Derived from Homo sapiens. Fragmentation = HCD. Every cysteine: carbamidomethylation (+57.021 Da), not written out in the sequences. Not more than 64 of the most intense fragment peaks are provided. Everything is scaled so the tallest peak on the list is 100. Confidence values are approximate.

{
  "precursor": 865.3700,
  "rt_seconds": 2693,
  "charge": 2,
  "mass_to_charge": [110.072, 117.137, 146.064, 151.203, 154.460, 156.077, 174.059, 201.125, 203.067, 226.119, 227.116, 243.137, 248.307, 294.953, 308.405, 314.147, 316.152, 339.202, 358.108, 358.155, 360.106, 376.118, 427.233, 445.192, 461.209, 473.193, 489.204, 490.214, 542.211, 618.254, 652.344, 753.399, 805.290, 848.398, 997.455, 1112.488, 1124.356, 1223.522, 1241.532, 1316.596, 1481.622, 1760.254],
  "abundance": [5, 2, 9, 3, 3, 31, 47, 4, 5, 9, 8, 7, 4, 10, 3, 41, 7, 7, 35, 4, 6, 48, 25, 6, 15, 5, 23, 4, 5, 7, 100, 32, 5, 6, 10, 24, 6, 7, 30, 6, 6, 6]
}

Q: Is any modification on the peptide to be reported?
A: Yes. The peptide carries the following: acetylation on the N-terminus.

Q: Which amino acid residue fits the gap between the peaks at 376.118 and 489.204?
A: The distance between the peaks is 113.086, which fits the residue mass of leucine or isoleucine (L/I), 113.084.

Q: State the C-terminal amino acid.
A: Residue: histidine (H).

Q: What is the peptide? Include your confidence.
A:
1. (ac)-MSDLEDDETPQLSAH: 99%

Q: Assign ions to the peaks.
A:
  156.08 y1 +H
  227.12 y2 +A
  314.15 y3 +S
  427.23 y4 +L
  652.34 y6 +PQ
  753.40 y7 +T
  997.46 y9 +DE
  1112.49 y10 +D
  1241.53 y11 +E
  174.06 b1 +(ac)-M
  376.12 b3 +SD
  489.20 b4 +L
  618.25 b5 +E
  1223.52 y11-H2O
  358.11 b3-H2O
  146.06 a1
  461.21 a4
  201.13 internal LS
  203.07 internal SD
  226.12 internal PQ
  243.14 internal LE
  316.15 internal SDL
  339.20 internal PQL
  360.11 internal EDD
  445.19 internal SDLE
  110.07 immonium H

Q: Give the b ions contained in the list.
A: b1, b3, b4 and b5.

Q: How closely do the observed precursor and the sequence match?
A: Calculated m/z 865.3647 implies an error of +6.1 ppm.